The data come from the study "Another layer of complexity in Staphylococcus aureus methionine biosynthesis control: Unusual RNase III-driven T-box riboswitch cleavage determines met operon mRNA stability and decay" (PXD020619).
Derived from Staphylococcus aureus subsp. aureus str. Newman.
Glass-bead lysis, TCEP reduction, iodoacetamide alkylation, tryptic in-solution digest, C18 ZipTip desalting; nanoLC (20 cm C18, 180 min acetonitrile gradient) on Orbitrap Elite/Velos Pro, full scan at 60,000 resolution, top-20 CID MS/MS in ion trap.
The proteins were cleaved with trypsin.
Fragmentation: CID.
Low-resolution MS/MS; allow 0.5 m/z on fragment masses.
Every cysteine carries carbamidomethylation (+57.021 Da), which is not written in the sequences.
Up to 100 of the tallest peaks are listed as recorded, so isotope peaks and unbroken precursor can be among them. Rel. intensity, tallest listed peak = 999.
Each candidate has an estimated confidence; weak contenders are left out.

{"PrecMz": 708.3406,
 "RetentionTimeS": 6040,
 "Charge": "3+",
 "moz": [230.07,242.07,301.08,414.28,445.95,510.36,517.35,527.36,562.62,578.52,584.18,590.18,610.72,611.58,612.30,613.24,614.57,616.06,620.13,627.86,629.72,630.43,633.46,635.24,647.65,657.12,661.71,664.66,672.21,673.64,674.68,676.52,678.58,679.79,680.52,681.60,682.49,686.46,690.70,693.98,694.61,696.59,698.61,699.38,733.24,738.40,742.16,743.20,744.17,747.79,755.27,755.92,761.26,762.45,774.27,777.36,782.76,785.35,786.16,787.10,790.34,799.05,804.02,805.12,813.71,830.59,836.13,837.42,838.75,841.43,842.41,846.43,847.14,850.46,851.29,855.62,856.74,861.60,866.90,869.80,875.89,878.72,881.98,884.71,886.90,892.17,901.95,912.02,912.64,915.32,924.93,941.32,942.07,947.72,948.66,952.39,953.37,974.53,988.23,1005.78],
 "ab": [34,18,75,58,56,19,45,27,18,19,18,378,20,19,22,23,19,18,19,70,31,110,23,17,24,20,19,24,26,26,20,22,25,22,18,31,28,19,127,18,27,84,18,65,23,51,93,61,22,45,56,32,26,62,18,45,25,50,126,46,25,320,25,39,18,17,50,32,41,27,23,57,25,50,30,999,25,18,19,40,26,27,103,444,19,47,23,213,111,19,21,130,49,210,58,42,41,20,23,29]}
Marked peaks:
y4: 517.35
y5 +I: 630.43
y14²⁺: 799.05
y15²⁺ +L: 855.62
y16²⁺ +I: 912.02
y17²⁺ +A: 947.72
b2 +ND: 230.07
b3 +A: 301.08
b4 +I: 414.28
b5 +L: 527.36
b13²⁺: 690.70
ID: NDAILSDELNHASIIDGCR(+10)
Confidence in the match: very high, 99%
Modified residues: a heavy SILAC label on R19
Formula: C80[13C]6H141N23[15N]4O33S
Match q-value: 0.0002